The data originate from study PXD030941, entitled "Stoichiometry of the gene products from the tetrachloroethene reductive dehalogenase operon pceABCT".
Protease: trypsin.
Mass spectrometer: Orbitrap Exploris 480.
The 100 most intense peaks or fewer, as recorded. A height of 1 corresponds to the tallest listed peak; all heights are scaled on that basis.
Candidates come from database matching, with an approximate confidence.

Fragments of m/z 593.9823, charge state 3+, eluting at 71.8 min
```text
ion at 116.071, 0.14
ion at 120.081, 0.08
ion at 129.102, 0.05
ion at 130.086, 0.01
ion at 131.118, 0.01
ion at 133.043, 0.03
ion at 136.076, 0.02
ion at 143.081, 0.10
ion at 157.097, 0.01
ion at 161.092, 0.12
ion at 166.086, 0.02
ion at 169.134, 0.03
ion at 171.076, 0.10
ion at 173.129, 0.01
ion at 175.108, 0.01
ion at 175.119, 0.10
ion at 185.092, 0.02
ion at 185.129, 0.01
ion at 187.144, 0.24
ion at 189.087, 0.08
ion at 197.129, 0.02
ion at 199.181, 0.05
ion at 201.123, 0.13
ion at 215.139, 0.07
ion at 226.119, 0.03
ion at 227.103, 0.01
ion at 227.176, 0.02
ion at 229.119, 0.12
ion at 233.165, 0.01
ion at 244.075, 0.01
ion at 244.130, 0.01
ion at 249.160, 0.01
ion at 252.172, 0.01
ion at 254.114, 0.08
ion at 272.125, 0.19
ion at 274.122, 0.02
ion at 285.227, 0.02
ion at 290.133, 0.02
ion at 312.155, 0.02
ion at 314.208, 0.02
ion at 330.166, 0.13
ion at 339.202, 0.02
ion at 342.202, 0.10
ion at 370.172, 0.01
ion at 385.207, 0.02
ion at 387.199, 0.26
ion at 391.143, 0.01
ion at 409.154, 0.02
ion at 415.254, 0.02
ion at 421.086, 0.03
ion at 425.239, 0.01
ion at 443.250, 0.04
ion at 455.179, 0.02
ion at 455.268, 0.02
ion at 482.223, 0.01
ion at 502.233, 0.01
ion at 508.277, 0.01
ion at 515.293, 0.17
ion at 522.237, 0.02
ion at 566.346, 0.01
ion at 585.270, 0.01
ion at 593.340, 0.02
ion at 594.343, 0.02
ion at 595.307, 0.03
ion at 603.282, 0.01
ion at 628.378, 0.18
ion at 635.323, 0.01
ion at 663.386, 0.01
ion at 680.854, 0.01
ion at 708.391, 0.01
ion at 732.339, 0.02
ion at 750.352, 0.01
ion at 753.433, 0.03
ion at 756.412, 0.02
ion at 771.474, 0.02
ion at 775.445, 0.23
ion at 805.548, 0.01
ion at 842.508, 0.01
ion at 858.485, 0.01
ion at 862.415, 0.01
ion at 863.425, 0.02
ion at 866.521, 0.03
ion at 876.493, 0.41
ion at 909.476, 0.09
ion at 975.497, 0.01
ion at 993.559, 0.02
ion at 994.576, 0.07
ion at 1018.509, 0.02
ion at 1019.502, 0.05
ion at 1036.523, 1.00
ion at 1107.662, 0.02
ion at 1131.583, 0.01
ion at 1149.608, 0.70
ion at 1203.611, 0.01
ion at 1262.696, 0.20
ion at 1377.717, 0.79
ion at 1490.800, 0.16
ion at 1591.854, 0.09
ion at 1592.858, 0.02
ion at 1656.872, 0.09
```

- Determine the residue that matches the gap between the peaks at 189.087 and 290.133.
  Observed difference: 101.046. Matching residue: threonine (T). Residue mass: 101.048.

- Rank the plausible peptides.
  STTIDIIC[+57.0215]TFLKPDR [0.99]

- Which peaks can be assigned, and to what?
  - 120.081: imm. F
- 133.043: imm. C(cam)
- 161.092: a2
- 171.076: b2-H2O
- 175.119: y1
- 187.144: internal TI-CO
- 189.087: b2
- 197.129: internal TI-H2O
- 199.181: internal II-CO
- 201.123: internal ID-CO
- 215.139: internal TI
- 227.176: internal II
- 229.119: internal ID
- 272.125: b3-H2O
- 274.122: internal IC[+57.0215]
- 290.133: b3
- 312.155: internal TID-H2O
- 330.166: internal TID
- 342.202: internal IDI
- 370.172: y3-NH3
- 385.207: b4-H2O
- 387.199: y3
- 391.143: internal C[+57.0215]TF-H2O
- 409.154: internal C[+57.0215]TF
- 443.250: internal TIDI
- 502.233: internal DIIC[+57.0215]
- 515.293: y4
- 522.237: internal IC[+57.0215]TF
- 628.378: y5
- 680.854: y11-NH3++
- 775.445: y6
- 858.485: y7-H2O
- 876.493: y7
- 1018.509: y8-H2O
- 1019.502: y8-NH3
- 1036.523: y8
- 1149.608: y9
- 1262.696: y10
- 1377.717: y11
- 1490.800: b13
- 1591.854: y13
- 1592.858: y13 iso1

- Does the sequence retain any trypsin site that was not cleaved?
  There are none.

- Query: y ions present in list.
  y1, y3, y4, y5, y6, y7, y8, y9, y10, y11 and y13.

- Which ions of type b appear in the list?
  b2, b3 and b13.